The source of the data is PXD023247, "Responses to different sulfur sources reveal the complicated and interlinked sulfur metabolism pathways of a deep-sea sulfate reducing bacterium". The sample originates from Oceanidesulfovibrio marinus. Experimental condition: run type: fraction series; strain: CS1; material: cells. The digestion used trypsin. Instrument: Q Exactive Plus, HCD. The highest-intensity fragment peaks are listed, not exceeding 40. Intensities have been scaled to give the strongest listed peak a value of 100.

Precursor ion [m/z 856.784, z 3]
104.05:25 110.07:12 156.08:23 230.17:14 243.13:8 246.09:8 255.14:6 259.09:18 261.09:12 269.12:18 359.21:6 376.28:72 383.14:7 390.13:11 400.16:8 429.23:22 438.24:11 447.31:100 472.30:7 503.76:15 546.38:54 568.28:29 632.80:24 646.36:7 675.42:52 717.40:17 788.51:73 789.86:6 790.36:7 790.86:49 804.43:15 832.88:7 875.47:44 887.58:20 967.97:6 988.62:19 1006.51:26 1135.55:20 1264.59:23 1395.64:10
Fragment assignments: 104.05 Imm-M, 230.17 whole tag, 243.13 int. LE, 246.09 int. MN, 259.09 int. EQ[+0.9840], 261.09 int. ME, 376.28 y1, 390.13 int. MEQ[+0.9840], 447.31 y2, 546.38 y3, 646.36 b4, 675.42 y4, 717.40 b5, 788.51 y5, 804.43 b6, 875.47 b7, 887.58 y6, 988.62 y7, 1006.51 b8, 1135.55 b9, 1264.59 b10, 1395.64 b11
Call: [+229.1629]-VSETASAMEQ[+0.9840]MNATVLEVAK[+229.1629], very high
Modifications: a TMT 6/10/11-plex tag on the N-terminus, deamidation on Q10 and a TMT 6/10/11-plex tag on K20
Chemical formula: C103[13C]8H188N24[15N]2O38S2
Theoretical neutral mass: 2567.3228 Da
Matched intensity: 71%
Backbone bonds with an ion: 15 of 19
Neutral mass: 2567.330 Da